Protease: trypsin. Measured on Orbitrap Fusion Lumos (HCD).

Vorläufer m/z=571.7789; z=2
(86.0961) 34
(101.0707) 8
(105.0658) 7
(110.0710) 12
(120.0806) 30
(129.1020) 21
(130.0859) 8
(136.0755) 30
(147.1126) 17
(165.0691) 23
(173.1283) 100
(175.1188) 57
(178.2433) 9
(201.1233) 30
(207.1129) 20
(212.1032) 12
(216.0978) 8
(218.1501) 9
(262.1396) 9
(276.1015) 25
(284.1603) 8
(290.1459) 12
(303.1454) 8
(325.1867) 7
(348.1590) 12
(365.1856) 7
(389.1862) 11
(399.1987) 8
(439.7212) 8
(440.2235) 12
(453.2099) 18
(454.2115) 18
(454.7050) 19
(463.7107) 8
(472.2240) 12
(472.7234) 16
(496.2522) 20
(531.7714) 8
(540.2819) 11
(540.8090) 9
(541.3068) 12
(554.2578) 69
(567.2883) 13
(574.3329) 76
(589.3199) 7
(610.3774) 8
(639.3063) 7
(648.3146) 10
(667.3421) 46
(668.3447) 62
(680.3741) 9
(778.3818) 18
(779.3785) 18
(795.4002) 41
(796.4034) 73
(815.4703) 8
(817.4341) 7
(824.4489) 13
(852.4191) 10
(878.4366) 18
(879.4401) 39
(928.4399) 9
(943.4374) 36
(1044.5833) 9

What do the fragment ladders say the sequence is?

With m/z 571.7789 and charge 2+, the precursor has a neutral mass of 1141.543 Da.

y-ion series, C-terminus onward, starting at 19.018 (water plus a proton):
y1 175.1188: +156.1010 = R
y2 290.1459: +115.0271 = D
y3 453.2099: +163.0640 = Y
y4 554.2578: +101.0479 = T
y5 667.3421: +113.0843 = L/I
y6 795.4002: +128.0581 = Q
Interval from the last y ion to the full peptide (MH+): 347.15 = a gap (residues unknown)

b series, N-terminal end first, starting from the mass of a proton (1.007):
b2 201.1233: +200.1160 = a gap (could be L/I + S, or T + V, in either order)
b3 348.1590: +147.0357 = M(+15.99)

Reading, N- to C-terminus: [gap 200.1160]M(+15.99)QLTYDR (unresolved stretches are given as masses). Any L could be I.

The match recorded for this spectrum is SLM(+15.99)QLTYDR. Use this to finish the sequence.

SL weighs 200.116, for the gap of 200.1160.
Its calculated mass is 1141.544 Da, and the precursor gives 1141.543.

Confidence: 99%
Marked peaks:
m/z 86.0961: immonium L/I
m/z 101.0707: immonium Q
m/z 136.0755: immonium Y
m/z 173.1283: a2+
m/z 175.1188: y1+
m/z 201.1233: b2+
m/z 284.1603: b3-CH4SO+
m/z 290.1459: y2+
m/z 348.1590: b3+
m/z 389.1862: internal-LM(+15.99)Q
m/z 453.2099: y3+
m/z 554.2578: y4+
m/z 667.3421: y5+
m/z 795.4002: y6+
m/z 878.4366: y7-CH4SO+